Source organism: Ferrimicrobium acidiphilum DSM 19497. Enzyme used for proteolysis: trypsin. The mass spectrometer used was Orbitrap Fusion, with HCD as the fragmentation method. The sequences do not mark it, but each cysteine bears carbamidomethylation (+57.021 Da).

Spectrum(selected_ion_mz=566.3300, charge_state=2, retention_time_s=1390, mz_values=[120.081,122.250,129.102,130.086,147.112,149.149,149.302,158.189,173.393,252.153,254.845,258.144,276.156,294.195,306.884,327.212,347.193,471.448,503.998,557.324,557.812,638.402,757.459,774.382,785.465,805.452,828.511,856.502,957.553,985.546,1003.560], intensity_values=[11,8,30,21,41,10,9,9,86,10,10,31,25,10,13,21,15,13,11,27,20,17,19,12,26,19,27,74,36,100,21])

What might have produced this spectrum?
LGRPLTFAEK (high, 99%)

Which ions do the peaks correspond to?
147.112 = y1, 276.156 = y2, 347.193 = y3, 805.452 = y7, 327.212 = b3, 638.402 = b6, 785.465 = b7, 856.502 = b8, 985.546 = b9, 129.102 = y1-H2O, 130.086 = y1-NH3, 258.144 = y2-H2O, 828.511 = a8, 957.553 = a9, 557.324 = prec-H2O++, 557.812 = prec-NH3++, 120.081 = imm(F)